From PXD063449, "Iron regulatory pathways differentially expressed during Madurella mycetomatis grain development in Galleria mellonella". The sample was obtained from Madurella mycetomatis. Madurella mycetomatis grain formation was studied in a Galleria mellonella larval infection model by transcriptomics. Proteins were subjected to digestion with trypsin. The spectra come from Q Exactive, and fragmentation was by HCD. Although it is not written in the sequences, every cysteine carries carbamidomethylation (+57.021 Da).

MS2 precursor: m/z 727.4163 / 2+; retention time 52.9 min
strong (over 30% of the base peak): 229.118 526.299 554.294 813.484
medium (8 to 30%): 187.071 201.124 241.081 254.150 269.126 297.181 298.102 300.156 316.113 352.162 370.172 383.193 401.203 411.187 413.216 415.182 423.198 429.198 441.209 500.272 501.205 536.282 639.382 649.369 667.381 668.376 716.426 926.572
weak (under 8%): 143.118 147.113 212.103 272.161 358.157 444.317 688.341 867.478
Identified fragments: 147.11 is y1 | 201.12 is a2 | 212.10 is PGG internal | 229.12 is b2 | 269.13 is PGGG internal | 298.10 is EEG-18 internal | 300.16 is EGI internal | 316.11 is EEG internal | 358.16 is b3 | 370.17 is PGGGT internal | 415.18 is b4 | 429.20 is EEGI internal | 441.21 is PGGGTA internal | 444.32 is y4 | 716.43 is y8 | 813.48 is y9 | 926.57 is y10
Best hit: VEEGILPGGGTALIK
ID confidence: near certain
Mass error: -0.5 ppm | Bonds covered: 8 of 14 | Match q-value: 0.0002 | From protein: Heat shock protein 60 (MMYC01_201385, A0A175WCI9) | Position in protein: 434-448 | Peptide ends: one end was not made by the enzyme